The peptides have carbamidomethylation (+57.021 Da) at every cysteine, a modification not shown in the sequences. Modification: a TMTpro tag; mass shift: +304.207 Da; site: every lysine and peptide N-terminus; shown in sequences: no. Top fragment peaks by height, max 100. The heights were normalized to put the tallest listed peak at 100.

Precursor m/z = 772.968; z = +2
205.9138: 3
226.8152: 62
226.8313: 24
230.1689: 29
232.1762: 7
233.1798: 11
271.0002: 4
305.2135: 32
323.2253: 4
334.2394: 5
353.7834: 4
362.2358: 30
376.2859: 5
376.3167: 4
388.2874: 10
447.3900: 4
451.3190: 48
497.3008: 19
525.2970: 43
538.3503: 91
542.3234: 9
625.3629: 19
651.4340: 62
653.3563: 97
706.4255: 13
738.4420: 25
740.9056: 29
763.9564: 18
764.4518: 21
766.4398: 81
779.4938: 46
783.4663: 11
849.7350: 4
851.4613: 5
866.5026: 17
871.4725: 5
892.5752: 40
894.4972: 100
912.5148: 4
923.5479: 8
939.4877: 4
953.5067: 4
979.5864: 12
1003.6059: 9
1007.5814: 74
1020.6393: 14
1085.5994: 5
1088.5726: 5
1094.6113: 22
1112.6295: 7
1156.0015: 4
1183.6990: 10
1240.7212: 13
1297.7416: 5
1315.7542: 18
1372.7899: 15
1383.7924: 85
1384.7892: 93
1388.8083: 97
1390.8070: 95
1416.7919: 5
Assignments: 305.2135 -> tag ion; 334.2394 -> a1; 362.2358 -> b1; 451.3190 -> y1; 497.3008 -> a2; 525.2970 -> b2; 538.3503 -> y2; 625.3629 -> a3; 651.4340 -> y3; 653.3563 -> b3; 738.4420 -> a4; 763.9564 -> precursor-H2O 2+; 764.4518 -> precursor-NH3 2+; 766.4398 -> b4; 779.4938 -> y4; 866.5026 -> a5; 892.5752 -> y5; 894.4972 -> b5; 979.5864 -> a6; 1003.6059 -> y6-NH3; 1007.5814 -> b6; 1020.6393 -> y6; 1094.6113 -> b7; 1183.6990 -> y7
First choice: GYQLQISK (0.99)
Molecular formula: C58[13C]14H119N13[15N]4O19
Explained intensity: 57%
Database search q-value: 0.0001
Source protein: FecR protein domain-containing protein (Bd2405, Q6MKI5)
Location: 455-462
Species: Bdellovibrio bacteriovorus
Neutral mass: 1543.921 Da
Order not shown by the fragments: none

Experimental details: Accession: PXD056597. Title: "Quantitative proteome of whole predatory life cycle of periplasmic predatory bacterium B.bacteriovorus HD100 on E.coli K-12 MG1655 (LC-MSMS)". Organism of origin: Bdellovibrio bacteriovorus HD100. Experimental condition: strain: HD100 and K-12 MG1655; material: cell pellet; genotype: wild type; medium: Ca/HEPES buffer. Cleavage enzyme: trypsin. The experiment used Orbitrap Fusion Lumos as its mass spectrometer.